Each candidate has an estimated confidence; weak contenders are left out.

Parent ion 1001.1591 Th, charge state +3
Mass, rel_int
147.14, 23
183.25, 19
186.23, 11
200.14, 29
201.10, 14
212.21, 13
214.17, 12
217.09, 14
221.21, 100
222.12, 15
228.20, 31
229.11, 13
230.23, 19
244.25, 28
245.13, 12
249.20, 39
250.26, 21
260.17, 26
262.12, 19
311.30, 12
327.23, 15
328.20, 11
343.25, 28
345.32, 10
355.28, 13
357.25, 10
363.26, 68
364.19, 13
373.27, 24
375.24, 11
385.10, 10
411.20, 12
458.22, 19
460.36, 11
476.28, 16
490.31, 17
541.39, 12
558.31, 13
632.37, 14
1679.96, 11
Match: TFNLVENLDNYNDKEAVNEFMQLLK
Match probability: 90%
Modifications: none
Error: +0.5 ppm
Explained intensity: 46%
Neutral mass: 3000.455 Da
Marked peaks:
* 147.14 = y1
* 221.21 = a2
* 249.20 = b2
* 260.17 = y2
* 355.28 = y3-H2O
* 363.26 = b3
* 364.19 = b3 isotope
* 373.27 = y3
* 458.22 = b4-H2O
* 476.28 = b4
* 558.31 = b5-NH3
* 632.37 = y5

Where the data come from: In terms of species, the sample is from Apis mellifera. Experimental condition: material: hemocytes; extract: cell-surface tryptic shaving peptides. The digesting enzyme was trypsin. Acquired on Orbitrap Exploris 240 with HCD. Expect fragment mass errors of up to 0.5 m/z.